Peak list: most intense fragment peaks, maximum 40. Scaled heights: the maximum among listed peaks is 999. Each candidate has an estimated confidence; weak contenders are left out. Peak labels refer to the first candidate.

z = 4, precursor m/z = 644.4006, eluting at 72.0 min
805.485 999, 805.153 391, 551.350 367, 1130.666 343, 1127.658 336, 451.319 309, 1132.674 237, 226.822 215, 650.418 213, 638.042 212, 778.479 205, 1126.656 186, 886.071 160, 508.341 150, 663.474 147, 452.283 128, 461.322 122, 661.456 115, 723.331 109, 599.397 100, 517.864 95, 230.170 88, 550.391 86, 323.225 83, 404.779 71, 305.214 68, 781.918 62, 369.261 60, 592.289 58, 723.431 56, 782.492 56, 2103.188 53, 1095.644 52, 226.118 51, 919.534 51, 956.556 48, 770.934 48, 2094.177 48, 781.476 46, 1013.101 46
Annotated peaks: {"y1 +K[+304.2071]": 451.319, "y2 +V": 550.391, "y3 +L": 663.474, "y10++": 770.934, "y13++ +ALL": 919.534, "b1++ +[+304.2071]-K[+304.2071]": 369.261, "b2++ +A": 404.779, "b3++ +L": 461.322, "b4++ +L": 517.864, "b5++ +Y": 599.397, "b11++": 956.556, "b11+++": 638.042, "b12++ +L": 1013.101, "cleaved tag": 305.214}
Sequences that fit:
- [+304.2071]-K[+304.2071]ALLYSINREDLVK[+304.2071] - secure
Formula: C99[13C]21H203N23[15N]6O31
Mass error: +0.3 ppm
Explained intensity: 23%
Source protein: ABC transporter, substrate binding protein (appA, Q6ML31)
Protein's organism: Bdellovibrio bacteriovorus
Neutral mass: 2573.573 Da

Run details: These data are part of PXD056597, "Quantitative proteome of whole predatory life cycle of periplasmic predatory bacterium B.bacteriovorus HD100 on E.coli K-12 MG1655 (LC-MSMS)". Derived from Bdellovibrio bacteriovorus HD100. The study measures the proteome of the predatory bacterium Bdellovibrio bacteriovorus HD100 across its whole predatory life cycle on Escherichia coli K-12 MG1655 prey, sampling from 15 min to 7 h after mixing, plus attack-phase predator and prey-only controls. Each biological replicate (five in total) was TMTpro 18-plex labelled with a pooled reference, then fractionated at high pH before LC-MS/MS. Sample conditions: strain: HD100 and K-12 MG1655; material: cell pellet; genotype: wild type; medium: Ca/HEPES buffer. Proteolytic enzyme: trypsin. The spectra were recorded on Orbitrap Fusion Lumos.